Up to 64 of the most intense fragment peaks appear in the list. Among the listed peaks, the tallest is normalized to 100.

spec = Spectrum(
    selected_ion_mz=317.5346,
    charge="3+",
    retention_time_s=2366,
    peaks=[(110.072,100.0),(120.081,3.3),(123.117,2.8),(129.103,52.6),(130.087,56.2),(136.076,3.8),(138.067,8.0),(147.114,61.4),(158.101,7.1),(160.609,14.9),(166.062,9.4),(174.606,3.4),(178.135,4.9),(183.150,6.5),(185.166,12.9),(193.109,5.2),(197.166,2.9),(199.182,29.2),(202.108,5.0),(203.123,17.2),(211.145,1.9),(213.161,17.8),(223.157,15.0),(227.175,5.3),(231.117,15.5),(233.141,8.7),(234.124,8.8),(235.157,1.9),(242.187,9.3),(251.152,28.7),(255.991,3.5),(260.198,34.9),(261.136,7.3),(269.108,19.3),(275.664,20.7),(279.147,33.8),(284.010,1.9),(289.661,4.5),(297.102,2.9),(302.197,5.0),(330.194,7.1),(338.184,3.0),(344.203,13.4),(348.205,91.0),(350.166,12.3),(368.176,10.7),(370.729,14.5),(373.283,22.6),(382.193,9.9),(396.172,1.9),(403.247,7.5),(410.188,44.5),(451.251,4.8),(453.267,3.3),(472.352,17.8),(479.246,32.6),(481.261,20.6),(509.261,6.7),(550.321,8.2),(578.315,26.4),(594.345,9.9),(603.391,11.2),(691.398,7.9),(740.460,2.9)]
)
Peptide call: PIHMVLIK
Posterior probability: 99%
Other candidates: none in contention
Modified residues: none; Monoisotopic mass: 949.5783 Da; From protein: Centrosomal protein of 76 kDa (CEP76, Q8TAP6); Location: 191-198; Protein's organism: Homo sapiens; Measured neutral mass: 949.582 Da
Fragment matches: y(1)+ +K (147.11) | y(2)+ +I (260.20) | y(3)+ +L (373.28) | y(4)+ +V (472.35) | y(5)+ +M (603.39) | y(5)++ (302.20) | y(6)+ +H (740.46) | y(6)++ (370.73) | b(2)+ +PI (211.15) | b(3)+ +H (348.21) | b(3)++ (174.61) | b(4)+ +M (479.25) | b(5)+ +V (578.32) | b(5)++ (289.66) | b(6)+ +L (691.40) | y(1)-H2O+ (129.10) | y(1)-NH3+ (130.09) | y(2)-H2O+ (242.19) | b(3)-H2O+ (330.19) | a(2)+ (183.15) | a(4)+ (451.25) | a(5)+ (550.32) | internal VL-CO (185.17) | internal LI-CO (199.18) | internal MV-CO (203.12) | internal VL (213.16) | internal IH-CO (223.16) | internal LI (227.18) | internal MV (231.12) | internal IH (251.15) | internal HM (269.11) | internal MVL (344.20) | internal HMV (368.18) | internal IHM (382.19) | internal IHMV (481.26) | imm. H (110.07)

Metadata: The sample under study is from Homo sapiens. MS2 fragmentation method: HCD.